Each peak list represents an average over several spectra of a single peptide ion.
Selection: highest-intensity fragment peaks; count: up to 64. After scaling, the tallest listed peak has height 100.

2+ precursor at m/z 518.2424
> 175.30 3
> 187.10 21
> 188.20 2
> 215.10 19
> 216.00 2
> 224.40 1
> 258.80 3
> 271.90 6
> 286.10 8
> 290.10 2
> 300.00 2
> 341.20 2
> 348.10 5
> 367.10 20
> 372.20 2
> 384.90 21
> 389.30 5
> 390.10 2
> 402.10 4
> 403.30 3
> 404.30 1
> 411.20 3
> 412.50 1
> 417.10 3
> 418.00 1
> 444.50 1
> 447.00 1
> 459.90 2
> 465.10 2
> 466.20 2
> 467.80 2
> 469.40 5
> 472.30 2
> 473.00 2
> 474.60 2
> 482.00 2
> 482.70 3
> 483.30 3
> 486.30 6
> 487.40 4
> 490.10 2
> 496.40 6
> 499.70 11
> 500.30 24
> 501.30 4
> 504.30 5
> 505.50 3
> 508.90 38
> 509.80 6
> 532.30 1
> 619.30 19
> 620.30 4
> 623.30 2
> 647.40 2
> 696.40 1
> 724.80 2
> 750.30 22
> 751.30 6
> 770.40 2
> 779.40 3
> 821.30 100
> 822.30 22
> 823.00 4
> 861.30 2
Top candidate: TLAMDDVDR 0.99
Formula: C41H70N12O17S
Calculated monoisotopic mass: 1034.4703 Da
Cleavages seen: 5 of 8
From protein: Homocitrate synthase, mitochondrial (lys4, Q9Y823)
Location: 389-397
Order taken from the database: V7-R9
Peaks accounted for:
y3	389.30
y5	619.30
y6	750.30
y7	821.30
y7++	411.20
y8++	467.80
b2	215.10
b3	286.10
b4	417.10
y4-H2O	486.30
a2	187.10
y6-H2O++ or y6-NH3++	367.10
parent-H2O++	508.90
y3 M+1	390.10
y5 M+1	620.30
y6 M+1	751.30
y7 M+1	822.30

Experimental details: Taxonomy: Schizosaccharomyces pombe. Fragmentation technique: CID. Fragment m/z values are accurate only to about 0.5.